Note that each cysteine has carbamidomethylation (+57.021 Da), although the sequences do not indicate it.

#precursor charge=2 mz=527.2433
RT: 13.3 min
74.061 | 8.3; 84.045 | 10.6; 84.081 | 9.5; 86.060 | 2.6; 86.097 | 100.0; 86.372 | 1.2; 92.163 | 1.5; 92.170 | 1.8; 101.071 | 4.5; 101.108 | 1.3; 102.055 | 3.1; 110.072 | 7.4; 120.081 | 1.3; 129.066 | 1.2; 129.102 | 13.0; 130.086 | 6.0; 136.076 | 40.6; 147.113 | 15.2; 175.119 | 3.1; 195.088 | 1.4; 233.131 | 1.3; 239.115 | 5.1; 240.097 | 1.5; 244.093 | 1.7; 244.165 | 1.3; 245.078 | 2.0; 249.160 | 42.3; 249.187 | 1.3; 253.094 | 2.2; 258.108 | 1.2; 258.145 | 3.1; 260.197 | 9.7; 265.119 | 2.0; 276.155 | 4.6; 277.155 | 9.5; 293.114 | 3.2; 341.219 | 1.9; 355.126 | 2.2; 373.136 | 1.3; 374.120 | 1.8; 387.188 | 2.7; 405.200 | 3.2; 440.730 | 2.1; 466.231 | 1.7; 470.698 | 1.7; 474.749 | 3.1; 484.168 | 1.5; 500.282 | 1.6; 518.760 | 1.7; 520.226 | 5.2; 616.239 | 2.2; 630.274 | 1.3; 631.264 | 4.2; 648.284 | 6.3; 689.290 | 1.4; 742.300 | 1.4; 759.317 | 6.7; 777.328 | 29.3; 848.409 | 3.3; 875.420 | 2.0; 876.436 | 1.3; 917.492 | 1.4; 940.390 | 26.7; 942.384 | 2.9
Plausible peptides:
1. IYEQDEEK (99%)
Modifications: none; Monoisotopic mass: 1052.4662 Da; Precursor mass error: +5.5 ppm; Intensity explained: 81%; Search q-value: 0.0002; From protein: Glyoxalase domain-containing protein 4 (Glod4, Q9CPV4); Protein positions: 163-170; Precursor neutral mass: 1052.472 Da; Order taken from the database: none
Peak assignments:
74.061 | 8.3 = n/a; 84.045 | 10.6 = E-H2O immonium; 84.081 | 9.5 = K-NH3 immonium; 86.060 | 2.6 = n/a; 86.097 | 100.0 = L/I immonium; 86.372 | 1.2 = n/a; 92.163 | 1.5 = n/a; 92.170 | 1.8 = n/a; 101.071 | 4.5 = Q immonium; 101.108 | 1.3 = K immonium; 102.055 | 3.1 = E immonium; 110.072 | 7.4 = n/a; 120.081 | 1.3 = n/a; 129.066 | 1.2 = n/a; 129.102 | 13.0 = y1-H2O; 130.086 | 6.0 = y1-NH3; 136.076 | 40.6 = Y immonium; 147.113 | 15.2 = y1; 175.119 | 3.1 = n/a; 195.088 | 1.4 = n/a; 233.131 | 1.3 = n/a; 239.115 | 5.1 = n/a; 240.097 | 1.5 = EQ-H2O internal; 244.093 | 1.7 = QD internal; 244.165 | 1.3 = n/a; 245.078 | 2.0 = DE internal; 249.160 | 42.3 = a2; 249.187 | 1.3 = n/a; 253.094 | 2.2 = n/a; 258.108 | 1.2 = EQ internal; 258.145 | 3.1 = y2-H2O; 260.197 | 9.7 = n/a; 265.119 | 2.0 = YE-CO internal; 276.155 | 4.6 = y2; 277.155 | 9.5 = b2; 293.114 | 3.2 = YE internal; 341.219 | 1.9 = n/a; 355.126 | 2.2 = EQD-H2O internal; 373.136 | 1.3 = EQD internal; 374.120 | 1.8 = DEE internal; 387.188 | 2.7 = y3-H2O; 405.200 | 3.2 = y3; 440.730 | 2.1 = n/a; 466.231 | 1.7 = n/a; 470.698 | 1.7 = y7(2+); 474.749 | 3.1 = n/a; 484.168 | 1.5 = n/a; 500.282 | 1.6 = n/a; 518.760 | 1.7 = n/a; 520.226 | 5.2 = y4; 616.239 | 2.2 = n/a; 630.274 | 1.3 = y5-H2O; 631.264 | 4.2 = n/a; 648.284 | 6.3 = y5; 689.290 | 1.4 = n/a; 742.300 | 1.4 = n/a; 759.317 | 6.7 = y6-H2O; 777.328 | 29.3 = y6; 848.409 | 3.3 = n/a; 875.420 | 2.0 = n/a; 876.436 | 1.3 = n/a; 917.492 | 1.4 = n/a; 940.390 | 26.7 = y7; 942.384 | 2.9 = n/a

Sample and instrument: The biological source of the sample is Mus musculus. Experimental condition: material: brain tryptic digest; dose: 100 ng peptide injected. Proteolysis was carried out with trypsin. The measurements used Q Exactive as the mass spectrometer and HCD for fragmentation.